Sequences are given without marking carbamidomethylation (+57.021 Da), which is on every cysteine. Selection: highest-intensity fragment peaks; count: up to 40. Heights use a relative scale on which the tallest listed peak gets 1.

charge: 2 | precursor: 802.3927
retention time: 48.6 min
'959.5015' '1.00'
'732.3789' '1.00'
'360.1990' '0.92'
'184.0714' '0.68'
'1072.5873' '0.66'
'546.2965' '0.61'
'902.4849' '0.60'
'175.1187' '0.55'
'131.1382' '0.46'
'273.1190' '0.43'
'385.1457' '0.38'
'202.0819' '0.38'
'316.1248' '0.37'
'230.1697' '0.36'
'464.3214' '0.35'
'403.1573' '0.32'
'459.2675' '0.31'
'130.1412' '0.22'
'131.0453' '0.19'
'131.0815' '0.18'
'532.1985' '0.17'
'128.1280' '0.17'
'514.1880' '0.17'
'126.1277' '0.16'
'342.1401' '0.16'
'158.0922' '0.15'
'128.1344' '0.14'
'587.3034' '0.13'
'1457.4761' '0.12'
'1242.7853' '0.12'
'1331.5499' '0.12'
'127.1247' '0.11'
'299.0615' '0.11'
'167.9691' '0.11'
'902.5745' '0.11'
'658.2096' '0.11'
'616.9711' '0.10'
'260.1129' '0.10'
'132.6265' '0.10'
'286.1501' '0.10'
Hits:
#1 [Carbamyl]-SANSELGGIWSVGQR	99%
Elemental formula: C67H106N22O24 | Bonds covered: 12 of 14 | Protein match: COP9 signalosome complex subunit 8 (COPS8, Q99627) | Protein positions: 66-80 | Species: Homo sapiens | Observed mass: 1602.771 Da
Fragment assignments:
'959.5015' '1.00' y9
'732.3789' '1.00' y6
'360.1990' '0.92' y3
'184.0714' '0.68' b2-H2O
'1072.5873' '0.66' y10
'546.2965' '0.61' y5
'902.4849' '0.60' y8
'175.1187' '0.55' y1
'131.1382' '0.46' ?
'273.1190' '0.43' ANS internal
'385.1457' '0.38' b4-H2O
'202.0819' '0.38' b2
'316.1248' '0.37' b3
'230.1697' '0.36' ?
'464.3214' '0.35' ?
'403.1573' '0.32' b4
'459.2675' '0.31' y4
'130.1412' '0.22' ?
'131.0453' '0.19' b1
'131.0815' '0.18' ?
'532.1985' '0.17' b5
'128.1280' '0.17' ?
'514.1880' '0.17' b5-H2O
'126.1277' '0.16' ?
'342.1401' '0.16' ?
'158.0922' '0.15' y1-NH3
'128.1344' '0.14' ?
'587.3034' '0.13' ?
'1457.4761' '0.12' ?
'1242.7853' '0.12' ?
'1331.5499' '0.12' ?
'127.1247' '0.11' ?
'299.0615' '0.11' ?
'167.9691' '0.11' ?
'902.5745' '0.11' ?
'658.2096' '0.11' ?
'616.9711' '0.10' ?
'260.1129' '0.10' ?
'132.6265' '0.10' ?
'286.1501' '0.10' y2-NH3

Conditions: The specimen is from Homo sapiens. FASP tryptic digestion, TMT-10plex labelling, pooled and separated by HiRIEF isoelectric focusing (IPG strips), fractions run on nano C18 LC with Q Exactive, HCD MS/MS top 5. Sample details: strain: U1810; material: lung cancer cell line cells; time: 32 h after transfection; method: TMT-10plex, HiRIEF, Q Exactive. Proteolysis: trypsin. Peptide fragmentation: HCD.